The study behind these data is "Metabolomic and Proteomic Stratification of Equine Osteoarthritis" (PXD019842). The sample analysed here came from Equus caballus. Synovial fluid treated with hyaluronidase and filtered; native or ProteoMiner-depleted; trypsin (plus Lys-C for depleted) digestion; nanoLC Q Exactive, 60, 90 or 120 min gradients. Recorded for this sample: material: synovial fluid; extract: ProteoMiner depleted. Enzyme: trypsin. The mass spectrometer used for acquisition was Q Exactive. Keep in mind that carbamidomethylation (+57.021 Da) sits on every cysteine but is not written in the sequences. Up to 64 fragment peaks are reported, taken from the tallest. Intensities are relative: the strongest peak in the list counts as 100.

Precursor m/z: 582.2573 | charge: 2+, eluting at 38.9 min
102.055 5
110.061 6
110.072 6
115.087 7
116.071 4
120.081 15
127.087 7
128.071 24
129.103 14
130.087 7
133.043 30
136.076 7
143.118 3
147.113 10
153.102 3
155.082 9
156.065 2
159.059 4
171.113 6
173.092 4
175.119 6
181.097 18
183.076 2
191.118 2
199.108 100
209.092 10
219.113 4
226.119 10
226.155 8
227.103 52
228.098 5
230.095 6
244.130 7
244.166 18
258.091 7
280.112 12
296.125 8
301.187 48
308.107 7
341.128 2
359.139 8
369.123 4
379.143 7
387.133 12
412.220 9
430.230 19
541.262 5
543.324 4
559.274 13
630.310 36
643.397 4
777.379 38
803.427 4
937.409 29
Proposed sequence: (+26.02)-EACFAEEGPK (90%)
PTMs: an acetaldehyde adduct on the N-terminus
Theoretical neutral mass: 1162.4965 Da
Precursor mass error: +3.1 ppm
Intensity explained: 81%
Bonds covered: 9 of 9
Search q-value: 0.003
Source protein: Albumin (ALB, P35747)
Location: 588-597
Taxon: Equus caballus
Residues the ladder does not order: none
Ions assigned: y1 147.113, y2 244.166, y3 301.187, y4 430.230, y5 559.274, y6 630.310, y7 777.379, y8 937.409, b1 156.065, b2 227.103, b3 387.133, y1-H2O 129.103, y1-NH3 130.087, y2-H2O 226.155, y4-H2O 412.220, y5-H2O 541.262, b2-H2O 209.092, b3-H2O 369.123, a1 128.071, a2 199.108, a3 359.139, int GP-CO 127.087, int GP 155.082, int FA-CO 191.118, int FA 219.113, int CF-CO 280.112, int CF 308.107, int ACF 379.143, E immonium 102.055, F immonium 120.081, C(cam) immonium 133.043